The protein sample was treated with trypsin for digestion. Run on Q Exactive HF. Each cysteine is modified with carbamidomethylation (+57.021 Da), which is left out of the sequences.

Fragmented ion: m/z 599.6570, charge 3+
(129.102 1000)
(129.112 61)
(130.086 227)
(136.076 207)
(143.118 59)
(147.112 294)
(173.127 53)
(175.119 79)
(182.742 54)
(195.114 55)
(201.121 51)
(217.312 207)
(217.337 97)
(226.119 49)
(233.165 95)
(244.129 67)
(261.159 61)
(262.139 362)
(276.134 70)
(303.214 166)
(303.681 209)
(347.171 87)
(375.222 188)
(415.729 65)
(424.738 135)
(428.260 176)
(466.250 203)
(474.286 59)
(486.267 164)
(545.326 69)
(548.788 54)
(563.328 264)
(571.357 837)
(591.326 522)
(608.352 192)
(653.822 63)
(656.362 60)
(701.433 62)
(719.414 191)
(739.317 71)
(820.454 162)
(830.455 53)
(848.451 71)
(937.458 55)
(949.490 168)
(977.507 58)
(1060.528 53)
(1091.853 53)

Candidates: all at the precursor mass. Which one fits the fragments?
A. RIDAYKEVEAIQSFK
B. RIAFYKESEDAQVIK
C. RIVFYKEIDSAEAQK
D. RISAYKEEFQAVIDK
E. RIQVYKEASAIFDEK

Choice D (RISAYKEEFQAVIDK). Count the b and y ions that match: 1 for A, 1 for B, 1 for C, 13 for D and 1 for E.

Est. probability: 99%
Assigned peaks: 129.102: y1-18, 591.326: b5, 262.139: y2, 147.112: y1, 563.328: a5, 130.086: y1-17, 136.076: Y immonium, 466.250: y8-18^2, 719.414: b6, 375.222: y3, 428.260: b4, 949.490: y8, 820.454: y7, 424.738: b7^2, 347.171: int. FQA, 848.451: b7, 276.134: int. FQ, 545.326: y5, 244.129: y2-18, 415.729: b7-18^2, 653.822: b11-17^2, 129.112: a1, 656.362: y6-17, 474.286: y4, 977.507: b8, 1060.528: y9-18, 830.455: b7-18, 173.127: int. IS-28, 201.121: int. IS